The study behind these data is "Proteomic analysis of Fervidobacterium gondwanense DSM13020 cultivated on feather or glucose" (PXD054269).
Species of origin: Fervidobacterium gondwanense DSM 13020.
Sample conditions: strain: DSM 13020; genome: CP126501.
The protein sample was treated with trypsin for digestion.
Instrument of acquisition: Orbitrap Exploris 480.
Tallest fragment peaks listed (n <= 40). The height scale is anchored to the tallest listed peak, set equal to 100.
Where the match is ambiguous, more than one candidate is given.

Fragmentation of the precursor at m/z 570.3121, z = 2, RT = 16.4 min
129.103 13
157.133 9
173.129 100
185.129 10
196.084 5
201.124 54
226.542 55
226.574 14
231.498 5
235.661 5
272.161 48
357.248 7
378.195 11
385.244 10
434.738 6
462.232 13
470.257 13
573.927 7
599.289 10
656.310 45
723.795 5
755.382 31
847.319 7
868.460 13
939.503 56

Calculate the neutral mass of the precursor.
Neutral mass: 1138.610 Da; formula: (m/z − 1.00728) × 2.

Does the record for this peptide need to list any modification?
No modifications to list.

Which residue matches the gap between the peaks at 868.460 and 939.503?
The interval measures 71.043 and matches alanine (A), residue mass 71.037.

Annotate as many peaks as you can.
y5	462.232
y6	599.289
y7	656.310
y8	755.382
y8 2+	378.195
y9	868.460
y9 2+	434.738
y10	939.503
y10 2+	470.257
b2	201.124
b3	272.161
b4	385.244
y1-H2O	129.103
a2	173.129
a4	357.248
int. AL-CO	157.133
int. AL	185.129

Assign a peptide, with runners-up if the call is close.
1) TVALVGHNGSGK (confidence 99%)

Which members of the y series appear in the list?
y5, y6, y7, y8, y9 and y10.